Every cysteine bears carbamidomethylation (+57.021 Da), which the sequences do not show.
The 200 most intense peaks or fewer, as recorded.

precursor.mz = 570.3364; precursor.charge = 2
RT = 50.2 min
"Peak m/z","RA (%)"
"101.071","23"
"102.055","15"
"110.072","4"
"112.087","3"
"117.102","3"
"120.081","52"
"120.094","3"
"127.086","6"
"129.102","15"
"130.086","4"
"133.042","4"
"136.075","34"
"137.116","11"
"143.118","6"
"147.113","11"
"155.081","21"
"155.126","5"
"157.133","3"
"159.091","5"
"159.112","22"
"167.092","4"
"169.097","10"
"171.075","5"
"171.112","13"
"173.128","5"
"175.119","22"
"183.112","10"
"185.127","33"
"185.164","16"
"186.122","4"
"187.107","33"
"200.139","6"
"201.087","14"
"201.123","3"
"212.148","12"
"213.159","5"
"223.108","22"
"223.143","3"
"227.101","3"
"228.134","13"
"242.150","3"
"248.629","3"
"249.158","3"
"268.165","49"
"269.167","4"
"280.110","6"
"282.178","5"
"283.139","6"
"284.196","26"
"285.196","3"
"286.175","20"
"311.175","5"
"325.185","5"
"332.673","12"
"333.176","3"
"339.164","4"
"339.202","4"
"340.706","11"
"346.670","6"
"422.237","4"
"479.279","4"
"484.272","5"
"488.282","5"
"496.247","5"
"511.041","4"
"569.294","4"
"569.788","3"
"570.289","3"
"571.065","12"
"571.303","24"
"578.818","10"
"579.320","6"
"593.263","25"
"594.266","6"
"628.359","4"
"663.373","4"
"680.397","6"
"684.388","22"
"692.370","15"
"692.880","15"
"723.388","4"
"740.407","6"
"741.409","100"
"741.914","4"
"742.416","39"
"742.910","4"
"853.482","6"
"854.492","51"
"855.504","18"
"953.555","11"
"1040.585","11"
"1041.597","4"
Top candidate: VSVIGLSAEVR[+10.0083] [99%]
Elemental formula: C43[13C]6H88N10[15N]4O16
Precursor mass error: -0.3 ppm
Matched intensity: 48%
Backbone bonds with an ion: 8 of 10
Neutral mass: 1138.658 Da
Stretches of unproven order: L6-S7, A8-E9
Matched peaks:
y7 741.409
y8 854.492
b3-H2O 268.165
y7 isotope 742.416
b2 187.107
y1 185.127
y2 284.196
a2 159.112
y6 684.388
b3 286.175
internal VI-CO 185.164
immonium E 102.055
internal AE 201.087
internal IG 171.112
y10 1040.585
y9 953.555
b2-H2O 169.097
internal LS-H2O 183.112
internal IG-CO 143.118
internal VI 213.159
y4 484.272
internal LS-CO 173.128
y10 isotope 1041.597
y7-H2O 723.388
b3-H2O isotope 269.167
internal LS 201.123
y2 isotope 285.196

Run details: Species sampled: Homo sapiens. The study seeks nuclear proteins that bind specifically to nucleosomes carrying H2A lysine 119 monoubiquitination. Immobilised unmodified H2A or H2AK119ub1 mononucleosomes were incubated with SILAC light or heavy 293T nuclear extracts, and the pull-downs were combined and analysed in forward and label-swapped reverse experiments, each in duplicate. Experimental condition: strain: HEK293T; material: nuclear extract pull-down; extract: mononucleosome pull-down, in-gel digest; bait: H2AK119ub1 mononucleosome and unmodified H2A mononucleosome mixed. Digest: trypsin. Which instrument and fragmentation? Q Exactive and HCD.